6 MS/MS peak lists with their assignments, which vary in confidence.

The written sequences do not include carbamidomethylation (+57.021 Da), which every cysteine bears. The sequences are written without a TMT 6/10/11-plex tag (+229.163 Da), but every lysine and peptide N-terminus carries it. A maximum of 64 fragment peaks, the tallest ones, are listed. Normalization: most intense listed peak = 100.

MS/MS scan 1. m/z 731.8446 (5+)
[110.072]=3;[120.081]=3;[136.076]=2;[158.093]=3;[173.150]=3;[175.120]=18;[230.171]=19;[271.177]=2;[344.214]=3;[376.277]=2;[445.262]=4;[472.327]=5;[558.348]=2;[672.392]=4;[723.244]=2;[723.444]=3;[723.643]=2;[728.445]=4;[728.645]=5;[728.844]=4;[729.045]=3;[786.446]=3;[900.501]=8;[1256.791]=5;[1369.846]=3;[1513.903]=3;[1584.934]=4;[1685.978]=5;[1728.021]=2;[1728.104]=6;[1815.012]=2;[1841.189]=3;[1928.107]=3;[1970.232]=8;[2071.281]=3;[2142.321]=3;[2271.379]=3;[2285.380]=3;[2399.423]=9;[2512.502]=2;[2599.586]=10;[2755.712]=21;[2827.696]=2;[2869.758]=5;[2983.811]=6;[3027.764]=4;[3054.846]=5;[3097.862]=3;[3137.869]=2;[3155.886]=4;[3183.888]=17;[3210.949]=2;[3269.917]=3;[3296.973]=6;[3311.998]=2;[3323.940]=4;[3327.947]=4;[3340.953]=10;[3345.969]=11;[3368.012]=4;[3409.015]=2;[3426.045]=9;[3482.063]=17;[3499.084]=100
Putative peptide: NGQALLKQTTGEEVLLIQEKLDGIK
Posterior probability: 60%
Explained peaks:
[110.072]=3 none;[120.081]=3 none;[136.076]=2 none;[158.093]=3 none;[173.150]=3 none;[175.120]=18 none;[230.171]=19 intact tag;[271.177]=2 none;[344.214]=3 b1;[376.277]=2 y1;[445.262]=4 none;[472.327]=5 y2-17;[558.348]=2 none;[672.392]=4 none;[723.244]=2 none;[723.444]=3 none;[723.643]=2 none;[728.445]=4 parent-17^5;[728.645]=5 parent-17^5 13C;[728.844]=4 parent-17^5 13C2;[729.045]=3 parent-17^5 13C3;[786.446]=3 none;[900.501]=8 none;[1256.791]=5 none;[1369.846]=3 none;[1513.903]=3 b10;[1584.934]=4 none;[1685.978]=5 none;[1728.021]=2 none;[1728.104]=6 y11;[1815.012]=2 none;[1841.189]=3 none;[1928.107]=3 b14;[1970.232]=8 none;[2071.281]=3 none;[2142.321]=3 y15;[2271.379]=3 none;[2285.380]=3 none;[2399.423]=9 none;[2512.502]=2 none;[2599.586]=10 none;[2755.712]=21 none;[2827.696]=2 none;[2869.758]=5 none;[2983.811]=6 none;[3027.764]=4 none;[3054.846]=5 none;[3097.862]=3 none;[3137.869]=2 none;[3155.886]=4 none;[3183.888]=17 none;[3210.949]=2 none;[3269.917]=3 none;[3296.973]=6 none;[3311.998]=2 y24;[3323.940]=4 none;[3327.947]=4 none;[3340.953]=10 none;[3345.969]=11 none;[3368.012]=4 none;[3409.015]=2 none;[3426.045]=9 none;[3482.063]=17 none;[3499.084]=100 none

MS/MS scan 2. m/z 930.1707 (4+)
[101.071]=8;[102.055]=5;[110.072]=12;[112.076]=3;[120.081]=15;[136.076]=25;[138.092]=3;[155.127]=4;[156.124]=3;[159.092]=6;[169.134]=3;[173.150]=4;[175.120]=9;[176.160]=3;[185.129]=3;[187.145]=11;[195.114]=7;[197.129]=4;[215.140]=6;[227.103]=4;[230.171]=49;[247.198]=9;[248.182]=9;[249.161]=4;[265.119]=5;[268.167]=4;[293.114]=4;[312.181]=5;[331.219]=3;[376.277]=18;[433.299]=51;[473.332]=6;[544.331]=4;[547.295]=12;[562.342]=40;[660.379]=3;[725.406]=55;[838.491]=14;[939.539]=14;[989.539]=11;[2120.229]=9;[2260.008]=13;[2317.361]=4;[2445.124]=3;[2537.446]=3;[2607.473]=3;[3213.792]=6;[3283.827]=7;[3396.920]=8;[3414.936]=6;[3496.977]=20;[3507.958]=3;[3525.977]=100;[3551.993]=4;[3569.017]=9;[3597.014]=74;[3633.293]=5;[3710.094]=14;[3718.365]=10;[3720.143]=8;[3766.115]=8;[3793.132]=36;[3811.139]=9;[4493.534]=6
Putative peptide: GGLWDDDDAPRPSQFEEDLALMEEMEAEHR
Posterior probability: 60%
Lower-ranked matches: CCQSNCKLQPGANCSIGLCCHDCRFR as its M+1 isotope (5%)
The evidence is split between these peptides.
Explained peaks, taking the likeliest candidate:
[101.071]=8 immonium Q;[102.055]=5 immonium E;[110.072]=12 immonium H;[112.076]=3 none;[120.081]=15 immonium F;[136.076]=25 none;[138.092]=3 none;[155.127]=4 none;[156.124]=3 none;[159.092]=6 immonium W;[169.134]=3 none;[173.150]=4 none;[175.120]=9 y1;[176.160]=3 none;[185.129]=3 none;[187.145]=11 none;[195.114]=7 none;[197.129]=4 none;[215.140]=6 none;[227.103]=4 none;[230.171]=49 intact tag;[247.198]=9 none;[248.182]=9 none;[249.161]=4 none;[265.119]=5 none;[268.167]=4 none;[293.114]=4 none;[312.181]=5 y2;[331.219]=3 none;[376.277]=18 none;[433.299]=51 none;[473.332]=6 none;[544.331]=4 none;[547.295]=12 none;[562.342]=40 none;[660.379]=3 none;[725.406]=55 none;[838.491]=14 none;[939.539]=14 none;[989.539]=11 none;[2120.229]=9 none;[2260.008]=13 b18;[2317.361]=4 none;[2445.124]=3 none;[2537.446]=3 none;[2607.473]=3 none;[3213.792]=6 none;[3283.827]=7 none;[3396.920]=8 none;[3414.936]=6 none;[3496.977]=20 none;[3507.958]=3 none;[3525.977]=100 none;[3551.993]=4 none;[3569.017]=9 none;[3597.014]=74 none;[3633.293]=5 none;[3710.094]=14 none;[3718.365]=10 none;[3720.143]=8 none;[3766.115]=8 none;[3793.132]=36 none;[3811.139]=9 none;[4493.534]=6 none

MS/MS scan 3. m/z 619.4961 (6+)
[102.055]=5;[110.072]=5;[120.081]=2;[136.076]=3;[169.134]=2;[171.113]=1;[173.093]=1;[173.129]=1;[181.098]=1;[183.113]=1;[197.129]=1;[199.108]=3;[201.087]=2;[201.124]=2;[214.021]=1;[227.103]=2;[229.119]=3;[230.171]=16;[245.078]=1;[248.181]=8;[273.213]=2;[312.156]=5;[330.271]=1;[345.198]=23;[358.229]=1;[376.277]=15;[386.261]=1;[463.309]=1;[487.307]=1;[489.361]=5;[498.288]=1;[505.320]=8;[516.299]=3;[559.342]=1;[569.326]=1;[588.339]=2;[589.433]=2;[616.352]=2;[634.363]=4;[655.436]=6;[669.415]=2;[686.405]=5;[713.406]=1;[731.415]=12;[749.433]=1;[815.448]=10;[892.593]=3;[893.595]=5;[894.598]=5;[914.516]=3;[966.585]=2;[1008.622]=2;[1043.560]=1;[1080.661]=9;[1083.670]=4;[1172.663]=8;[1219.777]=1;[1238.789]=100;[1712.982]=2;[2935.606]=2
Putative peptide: QGTAVEVEAESLDPTVKPVDVGGDEPEEK
Posterior probability: 90%
Molecular formula: C152[13C]12H266N35[15N]3O58
Explained peaks:
[102.055]=5 immonium E;[110.072]=5 none;[120.081]=2 none;[136.076]=3 none;[169.134]=2 none;[171.113]=1 none;[173.093]=1 none;[173.129]=1 none;[181.098]=1 none;[183.113]=1 none;[197.129]=1 none;[199.108]=3 none;[201.087]=2 none;[201.124]=2 none;[214.021]=1 none;[227.103]=2 none;[229.119]=3 none;[230.171]=16 intact tag;[245.078]=1 none;[248.181]=8 none;[273.213]=2 none;[312.156]=5 int(PVD);[330.271]=1 none;[345.198]=23 none;[358.229]=1 b1;[376.277]=15 y1;[386.261]=1 none;[463.309]=1 none;[487.307]=1 y2-18;[489.361]=5 none;[498.288]=1 b3-18;[505.320]=8 y2;[516.299]=3 b3;[559.342]=1 none;[569.326]=1 b4-18;[588.339]=2 none;[589.433]=2 none;[616.352]=2 y3-18;[634.363]=4 y3;[655.436]=6 int(PTVK);[669.415]=2 int(KPVD);[686.405]=5 b5;[713.406]=1 y4-18;[731.415]=12 y4;[749.433]=1 none;[815.448]=10 b6;[892.593]=3 none;[893.595]=5 none;[894.598]=5 none;[914.516]=3 b7;[966.585]=2 none;[1008.622]=2 none;[1043.560]=1 b8;[1080.661]=9 none;[1083.670]=4 none;[1172.663]=8 none;[1219.777]=1 none;[1238.789]=100 none;[1712.982]=2 none;[2935.606]=2 none

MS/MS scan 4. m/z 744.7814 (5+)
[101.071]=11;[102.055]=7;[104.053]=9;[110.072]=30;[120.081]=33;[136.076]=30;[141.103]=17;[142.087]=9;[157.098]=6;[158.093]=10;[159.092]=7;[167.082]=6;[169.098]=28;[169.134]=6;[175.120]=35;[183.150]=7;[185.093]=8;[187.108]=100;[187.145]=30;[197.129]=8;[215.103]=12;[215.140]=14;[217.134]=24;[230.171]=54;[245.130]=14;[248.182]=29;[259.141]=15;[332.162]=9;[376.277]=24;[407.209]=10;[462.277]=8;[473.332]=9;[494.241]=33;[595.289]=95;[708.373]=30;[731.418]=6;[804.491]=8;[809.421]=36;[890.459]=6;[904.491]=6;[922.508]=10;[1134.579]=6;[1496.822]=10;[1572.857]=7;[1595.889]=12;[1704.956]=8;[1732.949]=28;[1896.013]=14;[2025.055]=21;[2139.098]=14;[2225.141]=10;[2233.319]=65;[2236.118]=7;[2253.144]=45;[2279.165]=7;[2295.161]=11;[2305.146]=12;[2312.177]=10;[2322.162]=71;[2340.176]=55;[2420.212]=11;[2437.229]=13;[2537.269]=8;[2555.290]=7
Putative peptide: DVPAYSQDTFKVHYENNSPFLTITSMTR
Posterior probability: 90%
Molecular formula: C161[13C]8H257N39[15N]2O51S
Explained peaks:
[101.071]=11 immonium Q;[102.055]=7 immonium E;[104.053]=9 immonium M;[110.072]=30 immonium H;[120.081]=33 immonium F;[136.076]=30 immonium Y;[141.103]=17 none;[142.087]=9 none;[157.098]=6 none;[158.093]=10 y1-17;[159.092]=7 none;[167.082]=6 none;[169.098]=28 none;[169.134]=6 none;[175.120]=35 y1;[183.150]=7 none;[185.093]=8 none;[187.108]=100 none;[187.145]=30 none;[197.129]=8 none;[215.103]=12 none;[215.140]=14 none;[217.134]=24 none;[230.171]=54 intact tag;[245.130]=14 none;[248.182]=29 none;[259.141]=15 y2-17;[332.162]=9 int(PAY);[376.277]=24 none;[407.209]=10 y3;[462.277]=8 none;[473.332]=9 none;[494.241]=33 y4;[595.289]=95 y5;[708.373]=30 y6;[731.418]=6 none;[804.491]=8 none;[809.421]=36 y7;[890.459]=6 none;[904.491]=6 y8-18;[922.508]=10 y8;[1134.579]=6 none;[1496.822]=10 none;[1572.857]=7 none;[1595.889]=12 none;[1704.956]=8 none;[1732.949]=28 none;[1896.013]=14 none;[2025.055]=21 none;[2139.098]=14 none;[2225.141]=10 none;[2233.319]=65 none;[2236.118]=7 none;[2253.144]=45 none;[2279.165]=7 none;[2295.161]=11 none;[2305.146]=12 none;[2312.177]=10 none;[2322.162]=71 none;[2340.176]=55 none;[2420.212]=11 none;[2437.229]=13 none;[2537.269]=8 none;[2555.290]=7 none

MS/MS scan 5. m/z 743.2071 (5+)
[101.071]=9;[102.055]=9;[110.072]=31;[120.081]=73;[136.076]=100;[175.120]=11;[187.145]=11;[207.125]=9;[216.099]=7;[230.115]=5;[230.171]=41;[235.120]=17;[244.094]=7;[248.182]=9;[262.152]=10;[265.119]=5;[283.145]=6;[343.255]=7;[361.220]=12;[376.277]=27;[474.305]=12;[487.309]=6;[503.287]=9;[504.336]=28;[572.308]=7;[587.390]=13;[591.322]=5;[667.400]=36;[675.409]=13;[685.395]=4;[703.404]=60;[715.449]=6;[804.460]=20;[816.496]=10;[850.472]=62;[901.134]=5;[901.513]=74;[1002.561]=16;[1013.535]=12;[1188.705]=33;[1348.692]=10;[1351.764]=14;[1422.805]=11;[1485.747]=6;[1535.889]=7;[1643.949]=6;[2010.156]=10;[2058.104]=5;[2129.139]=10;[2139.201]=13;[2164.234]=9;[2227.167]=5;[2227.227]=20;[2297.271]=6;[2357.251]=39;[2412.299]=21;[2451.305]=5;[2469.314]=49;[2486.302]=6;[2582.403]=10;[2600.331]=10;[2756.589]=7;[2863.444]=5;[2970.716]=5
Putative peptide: KSGLQTDYATEKESADGLQGETQLLVSR
Posterior probability: 99%
Molecular formula: C151[13C]12H270N39[15N]3O55
Explained peaks:
[101.071]=9 immonium Q;[102.055]=9 immonium E;[110.072]=31 none;[120.081]=73 none;[136.076]=100 immonium Y;[175.120]=11 y1;[187.145]=11 none;[207.125]=9 none;[216.099]=7 none;[230.115]=5 none;[230.171]=41 intact tag;[235.120]=17 none;[244.094]=7 int(ADG);[248.182]=9 none;[262.152]=10 y2;[265.119]=5 none;[283.145]=6 none;[343.255]=7 none;[361.220]=12 y3;[376.277]=27 none;[474.305]=12 y4;[487.309]=6 none;[503.287]=9 none;[504.336]=28 none;[572.308]=7 none;[587.390]=13 y5;[591.322]=5 none;[667.400]=36 none;[675.409]=13 none;[685.395]=4 none;[703.404]=60 none;[715.449]=6 y6;[804.460]=20 none;[816.496]=10 y7;[850.472]=62 none;[901.134]=5 none;[901.513]=74 none;[1002.561]=16 y9;[1013.535]=12 none;[1188.705]=33 b7;[1348.692]=10 none;[1351.764]=14 b8;[1422.805]=11 b9;[1485.747]=6 none;[1535.889]=7 none;[1643.949]=6 none;[2010.156]=10 b12;[2058.104]=5 none;[2129.139]=10 none;[2139.201]=13 b13;[2164.234]=9 none;[2227.167]=5 none;[2227.227]=20 none;[2297.271]=6 b15;[2357.251]=39 none;[2412.299]=21 b16;[2451.305]=5 b17-18;[2469.314]=49 b17;[2486.302]=6 none;[2582.403]=10 b18;[2600.331]=10 none;[2756.589]=7 none;[2863.444]=5 none;[2970.716]=5 none

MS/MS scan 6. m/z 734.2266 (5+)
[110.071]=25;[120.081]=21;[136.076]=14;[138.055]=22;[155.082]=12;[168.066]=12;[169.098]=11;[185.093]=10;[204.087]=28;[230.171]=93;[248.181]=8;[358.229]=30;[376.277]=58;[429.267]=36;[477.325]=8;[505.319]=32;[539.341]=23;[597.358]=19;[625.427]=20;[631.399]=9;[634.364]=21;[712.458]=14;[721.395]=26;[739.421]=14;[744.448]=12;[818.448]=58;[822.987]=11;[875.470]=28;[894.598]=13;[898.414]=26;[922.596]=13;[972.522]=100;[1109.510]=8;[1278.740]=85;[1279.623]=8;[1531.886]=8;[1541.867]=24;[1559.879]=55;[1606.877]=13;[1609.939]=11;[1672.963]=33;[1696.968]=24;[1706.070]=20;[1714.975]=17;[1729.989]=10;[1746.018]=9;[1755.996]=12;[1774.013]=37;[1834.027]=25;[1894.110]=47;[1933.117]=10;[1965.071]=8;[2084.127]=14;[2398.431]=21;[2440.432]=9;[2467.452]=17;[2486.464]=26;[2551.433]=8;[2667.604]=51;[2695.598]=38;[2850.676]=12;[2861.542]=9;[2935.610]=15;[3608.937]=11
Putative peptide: QAPAPTVIRDPPSITPAVKSPLPGPSEEK
Posterior probability: 99%
Molecular formula: C157[13C]12H279N38[15N]3O48
Explained peaks:
[110.071]=25 none;[120.081]=21 none;[136.076]=14 none;[138.055]=22 none;[155.082]=12 int(PG);[168.066]=12 none;[169.098]=11 int(AP);[185.093]=10 int(PS);[204.087]=28 none;[230.171]=93 intact tag;[248.181]=8 none;[358.229]=30 b1;[376.277]=58 y1;[429.267]=36 b2;[477.325]=8 none;[505.319]=32 y2;[539.341]=23 none;[597.358]=19 b4;[625.427]=20 int(PAVK);[631.399]=9 none;[634.364]=21 y3;[712.458]=14 int(PAVKS);[721.395]=26 y4;[739.421]=14 none;[744.448]=12 none;[818.448]=58 y5;[822.987]=11 none;[875.470]=28 y6;[894.598]=13 none;[898.414]=26 none;[922.596]=13 none;[972.522]=100 y7;[1109.510]=8 none;[1278.740]=85 b10;[1279.623]=8 none;[1531.886]=8 a13;[1541.867]=24 b13-18;[1559.879]=55 b13;[1606.877]=13 none;[1609.939]=11 y11-17;[1672.963]=33 b14;[1696.968]=24 none;[1706.070]=20 none;[1714.975]=17 none;[1729.989]=10 none;[1746.018]=9 a15;[1755.996]=12 b15-18;[1774.013]=37 b15;[1834.027]=25 none;[1894.110]=47 y14;[1933.117]=10 none;[1965.071]=8 none;[2084.127]=14 none;[2398.431]=21 b19;[2440.432]=9 none;[2467.452]=17 b20-18;[2486.464]=26 none;[2551.433]=8 none;[2667.604]=51 a22;[2695.598]=38 b22;[2850.676]=12 none;[2861.542]=9 none;[2935.610]=15 none;[3608.937]=11 none

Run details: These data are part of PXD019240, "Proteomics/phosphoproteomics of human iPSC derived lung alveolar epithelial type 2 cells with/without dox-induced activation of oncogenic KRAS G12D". Sampled organism(s): Homo sapiens. Digest: trypsin. The mass spectrometer was Q Exactive HF-X. Processing: isotope clusters collapsed and converted to charge 1; other peaks left as measured.